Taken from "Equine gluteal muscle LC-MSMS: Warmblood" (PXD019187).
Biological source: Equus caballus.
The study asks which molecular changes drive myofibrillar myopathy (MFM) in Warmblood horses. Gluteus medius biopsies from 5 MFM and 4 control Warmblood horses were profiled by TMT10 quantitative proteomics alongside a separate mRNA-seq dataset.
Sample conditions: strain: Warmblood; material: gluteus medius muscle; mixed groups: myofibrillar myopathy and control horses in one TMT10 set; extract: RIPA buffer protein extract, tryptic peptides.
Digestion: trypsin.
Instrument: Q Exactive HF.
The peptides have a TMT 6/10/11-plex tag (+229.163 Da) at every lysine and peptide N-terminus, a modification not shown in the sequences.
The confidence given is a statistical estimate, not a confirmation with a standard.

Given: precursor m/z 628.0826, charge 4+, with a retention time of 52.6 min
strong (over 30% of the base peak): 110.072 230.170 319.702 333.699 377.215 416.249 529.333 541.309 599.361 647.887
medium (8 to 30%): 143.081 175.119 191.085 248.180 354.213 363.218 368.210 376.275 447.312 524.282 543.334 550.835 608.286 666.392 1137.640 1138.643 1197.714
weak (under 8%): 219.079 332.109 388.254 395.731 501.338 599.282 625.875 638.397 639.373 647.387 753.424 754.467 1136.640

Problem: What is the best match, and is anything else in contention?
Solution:
* WLHSMTDDPPTTKPPTAR [near certain, 99%]

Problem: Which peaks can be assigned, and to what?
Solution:
ion	m/z
imm H	110.072
y1	175.119
int SM-CO	191.085
int SM	219.079
cleaved tag	230.170
int TDD	332.109
b3(2+)	333.699
b4-H2O(2+)	368.210
b4(2+)	377.215
a1	388.254
b1	416.249
a2	501.338
y5-NH3	524.282
b2	529.333
y5	541.309
y8(2+)	550.835
b8-H2O(2+)	599.282
y9(2+)	599.361
b8(2+)	608.286
a3	638.397
y10-NH3(2+)	639.373
y10(2+)	647.887
b3	666.392
b4	753.424
int PPTTK	754.467
y9	1197.714

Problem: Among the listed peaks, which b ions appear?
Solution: b1, b2, b3, b4 and b8.